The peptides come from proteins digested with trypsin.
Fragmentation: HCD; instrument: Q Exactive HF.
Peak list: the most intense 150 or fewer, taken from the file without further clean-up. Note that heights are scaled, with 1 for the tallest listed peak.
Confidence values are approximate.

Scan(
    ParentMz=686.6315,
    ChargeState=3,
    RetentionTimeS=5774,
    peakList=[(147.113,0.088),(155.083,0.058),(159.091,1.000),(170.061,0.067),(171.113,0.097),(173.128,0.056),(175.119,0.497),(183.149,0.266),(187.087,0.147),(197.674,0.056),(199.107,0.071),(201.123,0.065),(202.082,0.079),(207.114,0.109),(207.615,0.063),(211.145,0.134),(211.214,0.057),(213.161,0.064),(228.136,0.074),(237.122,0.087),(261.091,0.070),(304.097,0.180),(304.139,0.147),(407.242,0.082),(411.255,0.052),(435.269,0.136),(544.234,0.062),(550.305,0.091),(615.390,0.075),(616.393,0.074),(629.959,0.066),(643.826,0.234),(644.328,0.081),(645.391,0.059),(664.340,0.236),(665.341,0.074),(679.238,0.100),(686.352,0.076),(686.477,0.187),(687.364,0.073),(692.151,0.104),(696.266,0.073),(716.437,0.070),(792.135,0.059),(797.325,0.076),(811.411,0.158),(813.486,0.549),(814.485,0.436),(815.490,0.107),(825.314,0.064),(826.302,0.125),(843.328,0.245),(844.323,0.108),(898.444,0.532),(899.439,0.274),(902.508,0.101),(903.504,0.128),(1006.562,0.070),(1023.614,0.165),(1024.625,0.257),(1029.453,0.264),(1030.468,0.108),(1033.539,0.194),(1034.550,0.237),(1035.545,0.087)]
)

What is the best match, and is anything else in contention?
QHEDGEFWMSFNDFLR (prob. 99%)

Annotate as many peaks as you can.
159.09 [imm. W] | 175.12 [y1] | 435.27 [y3] | 550.31 [y4] | 664.34 [y5] | 665.34 [y5+i] | 679.24 [b6-NH3] | 696.27 [b6] | 811.41 [y6] | 825.31 [b7-H2O] | 826.30 [b7-NH3] | 843.33 [b7] | 898.44 [y7] | 1029.45 [precursor(2+)]